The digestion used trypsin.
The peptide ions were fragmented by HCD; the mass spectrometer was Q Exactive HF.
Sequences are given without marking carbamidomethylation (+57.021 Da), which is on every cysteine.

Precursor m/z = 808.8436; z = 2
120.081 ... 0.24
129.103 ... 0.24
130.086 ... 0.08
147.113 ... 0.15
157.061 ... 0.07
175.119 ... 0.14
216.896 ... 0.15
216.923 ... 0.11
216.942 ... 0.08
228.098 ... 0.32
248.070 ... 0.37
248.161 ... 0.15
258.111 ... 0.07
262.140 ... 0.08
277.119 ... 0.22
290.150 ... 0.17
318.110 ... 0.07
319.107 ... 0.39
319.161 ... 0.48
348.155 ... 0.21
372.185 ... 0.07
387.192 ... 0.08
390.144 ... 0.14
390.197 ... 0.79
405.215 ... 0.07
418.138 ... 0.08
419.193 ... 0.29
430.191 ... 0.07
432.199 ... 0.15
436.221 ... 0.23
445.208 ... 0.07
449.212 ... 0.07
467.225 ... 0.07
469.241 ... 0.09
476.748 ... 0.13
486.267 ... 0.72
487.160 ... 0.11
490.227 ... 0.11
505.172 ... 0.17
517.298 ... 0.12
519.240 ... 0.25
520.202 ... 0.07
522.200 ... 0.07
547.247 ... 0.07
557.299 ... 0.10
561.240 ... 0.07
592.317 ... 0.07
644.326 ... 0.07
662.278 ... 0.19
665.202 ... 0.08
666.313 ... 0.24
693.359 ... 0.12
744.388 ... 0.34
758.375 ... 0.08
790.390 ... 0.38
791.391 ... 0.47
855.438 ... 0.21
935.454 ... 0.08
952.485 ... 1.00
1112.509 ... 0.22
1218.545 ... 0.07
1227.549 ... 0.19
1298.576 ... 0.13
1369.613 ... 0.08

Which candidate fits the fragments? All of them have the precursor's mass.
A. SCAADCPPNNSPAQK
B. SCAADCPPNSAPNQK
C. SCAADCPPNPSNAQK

B, which is SCAADCPPNSAPNQK. Per candidate, the matched b and y ions number 15 for A, 17 for B and 15 for C.

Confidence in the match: very high, 99%
Fragment ions: 952.485 [y9+], 486.267 [y4+], 319.107 [b3+], 248.070 [b2+], 129.103 [y1-H2O+], 1112.509 [y10+], 855.438 [y8+], 1227.549 [y11+], 505.172 [b5+], 147.113 [y1+], 390.144 [b4+], 1298.576 [y12+], 476.748 [y9++], 487.160 [b5-H2O+], 557.299 [y5+], 469.241 [y4-NH3+], 935.454 [y9-NH3+], 1369.613 [y13+], 665.202 [b6+], 418.138 [int CAAD], 130.086 [y1-NH3+], 758.375 [y7+], 467.225 [int PPNSA], 372.185 [y3-NH3+], 644.326 [y6+]